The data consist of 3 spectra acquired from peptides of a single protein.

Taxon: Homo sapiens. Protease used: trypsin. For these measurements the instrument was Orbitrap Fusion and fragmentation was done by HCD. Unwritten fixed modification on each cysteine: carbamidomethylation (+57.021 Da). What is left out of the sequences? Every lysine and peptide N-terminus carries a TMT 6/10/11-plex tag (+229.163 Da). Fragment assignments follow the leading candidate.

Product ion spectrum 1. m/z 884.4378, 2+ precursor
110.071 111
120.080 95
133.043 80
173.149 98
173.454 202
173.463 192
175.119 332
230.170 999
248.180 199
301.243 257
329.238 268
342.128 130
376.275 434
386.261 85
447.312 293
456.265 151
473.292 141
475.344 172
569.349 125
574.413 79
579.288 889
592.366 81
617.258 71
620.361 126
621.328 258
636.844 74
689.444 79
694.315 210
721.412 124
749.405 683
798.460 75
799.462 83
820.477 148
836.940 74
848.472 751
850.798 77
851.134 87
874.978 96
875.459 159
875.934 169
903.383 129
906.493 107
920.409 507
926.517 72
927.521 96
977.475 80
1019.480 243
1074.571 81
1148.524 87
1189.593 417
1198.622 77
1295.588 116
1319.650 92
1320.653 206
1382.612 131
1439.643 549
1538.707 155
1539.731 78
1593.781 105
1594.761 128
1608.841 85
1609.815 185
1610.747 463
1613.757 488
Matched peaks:
y1	175.119
y4	579.288
y5	694.315
y7	920.409
y8	1019.480
y9	1148.524
y10	1295.588
y11	1382.612
y12	1439.643
b1	329.238
b2	386.261
b3	473.292
b4	620.361
b5	749.405
b6	848.472
b8	1074.571
b9	1189.593
y7-NH3	903.383
b7-H2O	927.521
a1	301.243
a4	592.366
a5	721.412
a6	820.477
p-NH3++	875.934
internal-PED	342.128
internal-PEDFQ	617.258
immonium F	120.080
whole tag	230.170
Peptide call: VGSFEVPEDFQER
P(correct): 99%

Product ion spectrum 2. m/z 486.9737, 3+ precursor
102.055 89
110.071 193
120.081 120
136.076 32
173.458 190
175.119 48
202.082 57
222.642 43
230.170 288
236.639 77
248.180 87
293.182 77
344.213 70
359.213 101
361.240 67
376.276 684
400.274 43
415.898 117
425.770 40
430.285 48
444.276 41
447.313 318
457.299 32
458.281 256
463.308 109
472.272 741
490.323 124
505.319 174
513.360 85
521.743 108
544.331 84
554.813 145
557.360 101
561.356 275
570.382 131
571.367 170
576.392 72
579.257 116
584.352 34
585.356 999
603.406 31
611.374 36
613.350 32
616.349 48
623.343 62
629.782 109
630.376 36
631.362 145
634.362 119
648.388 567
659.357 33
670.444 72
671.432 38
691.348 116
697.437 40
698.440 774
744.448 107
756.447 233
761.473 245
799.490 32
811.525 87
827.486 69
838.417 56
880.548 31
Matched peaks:
y1	376.276
y2	447.313
y3	561.356
y4	648.388
y5	761.473
b1	344.213
b2	472.272
b3	585.356
b4	698.440
b5	811.525
y2-NH3	430.285
y3-NH3	544.331
y4-H2O	630.376
y4-NH3	631.362
y5-NH3	744.448
b6-H2O	880.548
a2	444.276
a3	557.360
a4	670.444
internal-SN	202.082
whole tag	230.170
Peptide call: NQLIISNAK
P(correct): 99%
Apparently also in the isolation window: LGLGEGAEEK (3+, m/z 487.62): b2 400.274, y2 505.319, b3 513.360, b4 570.382, y3 634.362, b6 756.447, b7 827.486

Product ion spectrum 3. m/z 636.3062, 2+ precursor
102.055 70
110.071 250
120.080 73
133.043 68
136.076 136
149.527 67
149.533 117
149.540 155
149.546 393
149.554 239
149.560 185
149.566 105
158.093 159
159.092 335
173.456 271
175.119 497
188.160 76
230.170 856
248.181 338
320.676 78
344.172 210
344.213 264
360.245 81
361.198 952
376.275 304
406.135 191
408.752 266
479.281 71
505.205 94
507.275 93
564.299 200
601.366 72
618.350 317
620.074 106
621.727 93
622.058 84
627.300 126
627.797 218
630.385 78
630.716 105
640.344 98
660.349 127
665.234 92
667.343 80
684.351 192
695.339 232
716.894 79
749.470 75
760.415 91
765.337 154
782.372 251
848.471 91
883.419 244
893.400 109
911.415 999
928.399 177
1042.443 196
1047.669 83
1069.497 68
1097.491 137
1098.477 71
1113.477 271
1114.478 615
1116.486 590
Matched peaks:
y1	175.119
y2	361.198
y6	765.337
y7	928.399
b1	344.213
b2	507.275
b3	564.299
b4	695.339
b5	782.372
b6	911.415
b7	1097.491
y1-NH3	158.093
y2-NH3	344.172
b6-H2O	893.400
a2	479.281
a4	667.343
a6	883.419
a7	1069.497
p-H2O++	627.300
p-NH3++	627.797
immonium E	102.055
immonium Y	136.076
immonium W	159.092
whole tag	230.170
Peptide call: NYGMSEWR
P(correct): 99%

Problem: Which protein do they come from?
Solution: Dynein axonemal heavy chain 1 (DNAH1, Q9P2D7).